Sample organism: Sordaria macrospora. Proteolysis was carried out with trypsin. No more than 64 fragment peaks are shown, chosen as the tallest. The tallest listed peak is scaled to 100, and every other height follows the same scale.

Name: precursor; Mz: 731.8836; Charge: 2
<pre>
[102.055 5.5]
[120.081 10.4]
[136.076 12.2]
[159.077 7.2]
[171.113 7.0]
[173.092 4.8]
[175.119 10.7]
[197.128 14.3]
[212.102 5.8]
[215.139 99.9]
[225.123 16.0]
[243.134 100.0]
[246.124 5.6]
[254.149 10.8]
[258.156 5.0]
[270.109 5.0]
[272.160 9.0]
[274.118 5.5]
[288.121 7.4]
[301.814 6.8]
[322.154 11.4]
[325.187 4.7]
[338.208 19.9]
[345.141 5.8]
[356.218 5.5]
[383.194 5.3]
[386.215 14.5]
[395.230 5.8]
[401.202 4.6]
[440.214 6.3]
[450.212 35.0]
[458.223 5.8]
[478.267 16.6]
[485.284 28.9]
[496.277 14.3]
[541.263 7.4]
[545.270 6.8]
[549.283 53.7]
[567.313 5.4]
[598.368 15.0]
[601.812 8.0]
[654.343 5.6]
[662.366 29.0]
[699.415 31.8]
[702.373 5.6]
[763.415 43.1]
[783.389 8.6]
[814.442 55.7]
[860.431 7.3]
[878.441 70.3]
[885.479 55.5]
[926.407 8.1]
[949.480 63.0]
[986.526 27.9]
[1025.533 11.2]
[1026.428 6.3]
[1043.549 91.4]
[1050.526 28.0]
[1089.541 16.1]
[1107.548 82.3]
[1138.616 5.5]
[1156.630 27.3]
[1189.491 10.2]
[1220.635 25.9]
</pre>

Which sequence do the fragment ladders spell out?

Taking the precursor at m/z 731.8836 with its charge of 2+, we get a neutral mass of 1461.753 Da.

The y series goes from the C-terminus, and its starting value is water plus a proton (19.018):
y1 175.119: +156.101 = R
y2 322.154: +147.035 = M(+15.99)
y3 450.212: +128.058 = Q
y4 549.283: +99.071 = V
y5 662.366: +113.083 = L/I
y6 763.415: +101.049 = T
y7 878.441: +115.026 = D
y8 949.480: +71.039 = A
y9 1050.526: +101.046 = T
y10 1107.548: +57.022 = G
y11 1220.635: +113.087 = L/I
What is left from the last y ion to MH+: 242.12 = a gap consistent with E + L/I, or K + N

b series read N-terminus first; origin at a proton (1.007):
b2 243.134: +242.127 = a gap consistent with E + L/I, or K + N
b3 356.218: +113.084 = L/I

These steps get as far as [242.127 Da]LGTADTLVQM(+15.99)R, leaving the gaps open. Read L as L or I.

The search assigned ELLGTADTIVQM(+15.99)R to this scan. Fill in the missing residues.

- EL: calculated 242.127, observed 242.127
The peptide's calculated mass is 1461.750 Da.

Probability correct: 99%
Annotated peaks:
243.134 → b2
215.139 → a2
1043.549 → y10-CH4SO
1107.548 → y10
878.441 → y7
949.480 → y8
814.442 → y7-CH4SO
885.479 → y8-CH4SO
549.283 → y4
763.415 → y6
450.212 → y3
699.415 → y6-CH4SO
662.366 → y5
485.284 → y4-CH4SO
1050.526 → y9
986.526 → y9-CH4SO
1156.630 → y11-CH4SO
1220.635 → y11
338.208 → b3-H2O
1089.541 → y10-H2O
225.123 → b2-H2O
598.368 → y5-CH4SO
386.215 → y3-CH4SO
496.277 → b5-H2O
322.154 → y2
254.149 → internal LGT-H2O
175.119 → y1
272.160 → internal LGT
783.389 → b8-H2O
601.812 → y11-H2O(2+)
288.121 → internal TAD
860.431 → y7-H2O
159.077 → internal GT
171.113 → internal LG
545.270 → y10-H2O(2+)
345.141 → internal GTAD
395.230 → b4-H2O
356.218 → b3
102.055 → a1
567.313 → b6-H2O
258.156 → y2-CH4SO
270.109 → internal TAD-H2O
173.092 → internal TA
401.202 → internal ADTI